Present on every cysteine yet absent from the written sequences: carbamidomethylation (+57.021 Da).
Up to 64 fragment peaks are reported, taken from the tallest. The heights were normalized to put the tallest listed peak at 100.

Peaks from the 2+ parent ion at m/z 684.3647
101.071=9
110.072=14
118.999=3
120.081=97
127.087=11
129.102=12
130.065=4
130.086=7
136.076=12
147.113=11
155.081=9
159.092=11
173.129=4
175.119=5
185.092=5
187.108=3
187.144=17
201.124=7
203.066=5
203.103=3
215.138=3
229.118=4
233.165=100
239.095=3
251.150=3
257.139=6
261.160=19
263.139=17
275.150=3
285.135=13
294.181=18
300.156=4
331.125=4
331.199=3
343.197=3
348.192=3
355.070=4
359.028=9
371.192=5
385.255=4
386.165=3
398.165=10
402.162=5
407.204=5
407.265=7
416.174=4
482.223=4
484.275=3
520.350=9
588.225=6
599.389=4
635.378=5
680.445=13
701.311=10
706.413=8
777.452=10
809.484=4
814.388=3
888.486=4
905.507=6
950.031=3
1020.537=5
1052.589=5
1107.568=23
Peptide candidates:
1. FISDQAADLIFK, probability 0.99
PTMs: none
Elemental formula: C64H98N14O19
Monoisotopic mass: 1366.7133 Da
Bond coverage: 10 of 11
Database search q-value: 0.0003
Species: Chlamydomonas reinhardtii
Neutral mass: 1366.715 Da
Specificity: one end was not made by the enzyme
Peaks accounted for: 147.11 = y1, 294.18 = y2, 407.27 = y3, 520.35 = y4, 635.38 = y5, 706.41 = y6, 777.45 = y7, 905.51 = y8, 1020.54 = y9, 1107.57 = y10, 261.16 = b2, 348.19 = b3, 129.10 = y1-H2O, 130.09 = y1-NH3, 888.49 = y8-NH3, 233.17 = a2, 173.13 = int IS-CO, 201.12 = int IS, 203.07 = int SD, 229.12 = int DL, 300.16 = int ADL, 331.13 = int SDQ, 371.19 = int AADL, 386.17 = int DQAA, 402.16 = int SDQA, 101.07 = imm Q, 120.08 = imm F

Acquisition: Biological source: Chlamydomonas reinhardtii. The sample: strain: 21gr (CC-1690, mt+); genotype: wild type; material: cilia. The proteins were cleaved with trypsin. Instrument: Q Exactive HF (fragmentation by HCD).